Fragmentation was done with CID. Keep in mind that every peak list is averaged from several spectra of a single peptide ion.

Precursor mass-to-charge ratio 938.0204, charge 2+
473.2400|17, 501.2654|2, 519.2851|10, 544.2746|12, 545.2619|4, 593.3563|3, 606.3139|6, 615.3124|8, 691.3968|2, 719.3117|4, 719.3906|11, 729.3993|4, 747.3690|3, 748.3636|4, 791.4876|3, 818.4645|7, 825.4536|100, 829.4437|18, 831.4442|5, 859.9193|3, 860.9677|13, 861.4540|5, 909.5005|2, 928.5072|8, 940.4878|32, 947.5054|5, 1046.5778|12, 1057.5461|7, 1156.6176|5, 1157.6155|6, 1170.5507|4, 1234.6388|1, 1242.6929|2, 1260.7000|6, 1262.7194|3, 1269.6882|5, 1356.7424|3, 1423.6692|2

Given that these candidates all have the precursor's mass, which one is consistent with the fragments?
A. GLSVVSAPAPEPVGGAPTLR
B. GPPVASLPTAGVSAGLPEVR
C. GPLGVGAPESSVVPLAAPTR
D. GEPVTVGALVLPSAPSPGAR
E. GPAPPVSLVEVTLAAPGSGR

Answer: E
Matched b and y ion counts: 1 for A, 5 for B, 2 for C, 1 for D and 19 for E.

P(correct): 99%
Fragment matches:
m/z 473.24: y5
m/z 519.29: b6
m/z 544.27: y6
m/z 593.36: internal-PPVSLV
m/z 606.31: b7
m/z 615.31: y7
m/z 691.40: a8
m/z 719.39: b8
m/z 818.46: b9
m/z 825.45: y17 2+
m/z 829.44: y9
m/z 860.97: y18 2+
m/z 909.50: y19 2+
m/z 928.51: y10
m/z 947.51: b10
m/z 1046.58: b11
m/z 1057.55: y11
m/z 1156.62: y12
m/z 1157.62: y12 iso1
m/z 1242.69: b13-H2O
m/z 1260.70: b13
m/z 1269.69: y13
m/z 1356.74: y14